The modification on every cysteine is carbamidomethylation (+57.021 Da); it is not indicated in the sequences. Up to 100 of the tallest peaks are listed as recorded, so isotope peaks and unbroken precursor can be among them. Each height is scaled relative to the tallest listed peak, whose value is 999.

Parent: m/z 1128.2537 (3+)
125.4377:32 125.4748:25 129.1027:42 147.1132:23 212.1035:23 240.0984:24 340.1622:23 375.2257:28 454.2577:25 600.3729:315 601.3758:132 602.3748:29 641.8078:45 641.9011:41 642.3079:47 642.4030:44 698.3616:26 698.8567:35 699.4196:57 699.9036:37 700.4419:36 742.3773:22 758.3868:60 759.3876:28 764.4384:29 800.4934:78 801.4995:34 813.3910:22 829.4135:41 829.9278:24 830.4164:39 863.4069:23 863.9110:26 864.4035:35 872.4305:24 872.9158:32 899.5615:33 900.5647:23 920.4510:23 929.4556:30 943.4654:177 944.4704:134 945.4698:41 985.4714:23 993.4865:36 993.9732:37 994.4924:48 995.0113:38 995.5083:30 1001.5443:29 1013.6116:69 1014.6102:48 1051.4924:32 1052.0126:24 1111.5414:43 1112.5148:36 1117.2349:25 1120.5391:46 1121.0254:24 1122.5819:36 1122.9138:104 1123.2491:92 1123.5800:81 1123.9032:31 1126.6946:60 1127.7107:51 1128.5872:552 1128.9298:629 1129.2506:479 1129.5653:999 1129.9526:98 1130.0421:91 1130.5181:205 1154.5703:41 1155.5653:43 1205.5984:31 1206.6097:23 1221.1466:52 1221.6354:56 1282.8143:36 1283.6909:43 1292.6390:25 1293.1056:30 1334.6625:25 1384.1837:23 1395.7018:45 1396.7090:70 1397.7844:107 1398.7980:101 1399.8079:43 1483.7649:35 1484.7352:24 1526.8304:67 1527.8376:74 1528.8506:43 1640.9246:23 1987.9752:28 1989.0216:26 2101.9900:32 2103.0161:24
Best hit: FRLPEDANPNQISCTLEN(+0.98)GVLNVTVPKVEK (0.90)
Modifications: deamidation on N18 | Theoretical neutral mass: 3381.7239 Da | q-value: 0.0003 | Precursor neutral mass: 3381.739 Da | Residues the ladder does not order: F1-L3, P4-D6, P9-N10, S13-T15, G19-L21, T24-V25, P26-K27, V28-E29
Peak labels:
129.1027 → y1-H2O
147.1132 → y1
340.1622 → internal PNQ
375.2257 → y3
600.3729 → y5
601.3758 → y5 isotope
602.3748 → y5 2nd isotope
641.8078 → b11(2+)
641.9011 → y12(2+)
642.3079 → b11(2+) isotope
642.4030 → y12(2+) isotope
698.3616 → b12(2+)
699.4196 → y13(2+)
758.3868 → b6
759.3876 → b6 isotope
800.4934 → y7
801.4995 → y7 isotope
813.3910 → b14-NH3(2+)
829.4135 → b7
830.4164 → b7 isotope
863.4069 → b15-H2O(2+)
863.9110 → b15-H2O(2+) isotope
872.4305 → b15(2+)
899.5615 → y8
900.5647 → y8 isotope
920.4510 → b16-NH3(2+)
943.4654 → b8
944.4704 → b8 isotope
945.4698 → b8 2nd isotope
993.4865 → b17(2+)
1013.6116 → y9
1014.6102 → y9 isotope
1120.5391 → b20-NH3(2+)
1122.5819 → precursor-NH3(3+)
1122.9138 → precursor-NH3(3+) isotope
1123.2491 → precursor-NH3(3+) 2nd isotope
1123.5800 → precursor-NH3(3+) 3rd isotope
1154.5703 → b10
1155.5653 → b10 isotope
1395.7018 → b12
1396.7090 → b12 isotope
1397.7844 → y13
1398.7980 → y13 isotope
1399.8079 → y13 2nd isotope
1483.7649 → y27(2+)
1526.8304 → y14
1527.8376 → y14 isotope
1528.8506 → y14 2nd isotope

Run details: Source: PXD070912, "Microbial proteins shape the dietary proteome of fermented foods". Sample details: material: tempeh; extract: SDS lysate, S-Trap tryptic peptides. The peptides result from digestion with trypsin. The mass spectrometer used was Orbitrap Exploris 480, with HCD as the fragmentation method.